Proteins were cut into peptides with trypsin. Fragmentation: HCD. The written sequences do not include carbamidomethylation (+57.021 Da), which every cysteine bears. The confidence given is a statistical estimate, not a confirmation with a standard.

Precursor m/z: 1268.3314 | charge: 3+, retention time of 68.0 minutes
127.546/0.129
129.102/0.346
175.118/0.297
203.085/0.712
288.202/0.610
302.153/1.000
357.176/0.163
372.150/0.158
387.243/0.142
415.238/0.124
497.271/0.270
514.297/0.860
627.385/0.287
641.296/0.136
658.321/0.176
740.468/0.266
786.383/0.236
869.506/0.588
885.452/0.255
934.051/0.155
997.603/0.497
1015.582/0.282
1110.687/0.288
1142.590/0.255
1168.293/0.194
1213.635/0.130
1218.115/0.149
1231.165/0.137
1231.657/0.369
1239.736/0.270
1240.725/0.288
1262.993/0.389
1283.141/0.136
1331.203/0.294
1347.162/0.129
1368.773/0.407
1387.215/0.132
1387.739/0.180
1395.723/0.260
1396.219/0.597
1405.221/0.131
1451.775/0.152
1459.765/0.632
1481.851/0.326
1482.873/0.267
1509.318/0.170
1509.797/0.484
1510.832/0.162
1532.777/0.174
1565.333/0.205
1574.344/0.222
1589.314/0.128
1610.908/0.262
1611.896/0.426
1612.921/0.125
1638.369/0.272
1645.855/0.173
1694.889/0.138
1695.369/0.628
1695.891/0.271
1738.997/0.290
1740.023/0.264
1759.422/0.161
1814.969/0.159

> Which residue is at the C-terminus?
R (arginine).

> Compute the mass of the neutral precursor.
3801.972 Da, which is the difference m/z − 1.00728 multiplied by 3.

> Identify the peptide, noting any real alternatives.
MAVLNEQVKEAEGSSAEYKKEIEELKELLPEIR, confident, 99%

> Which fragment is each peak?
y1 at 175.118, b2 at 203.085, y2 at 288.202, b3 at 302.153, LNE internal at 357.176, NEQ internal at 372.150, a4 at 387.243, b4 at 415.238, y4-NH3 at 497.271, y4 at 514.297, y5 at 627.385, b6-NH3 at 641.296, b6 at 658.321, y6 at 740.468, b7 at 786.383, y7 at 869.506, b8 at 885.452, y15++ at 934.051, y8 at 997.603, y16++ at 1015.582, y9 at 1110.687, b10 at 1142.590, b11 at 1213.635, b22++ at 1218.115, y21++ at 1231.165, y21++ iso1 at 1231.657, y10 at 1239.736, y23++ at 1331.203, b24++ at 1347.162, y11 at 1368.773, y24-NH3++ at 1387.215, y24++ at 1395.723, y24++ iso1 at 1396.219, y25++ at 1459.765, y12 at 1481.851, y26++ at 1509.318, y13 at 1610.908, y29++ at 1694.889, y14 at 1738.997, b32++ at 1814.969

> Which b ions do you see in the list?
b2, b3, b4, b6, b7, b8, b10, b11, b22, b24 and b32.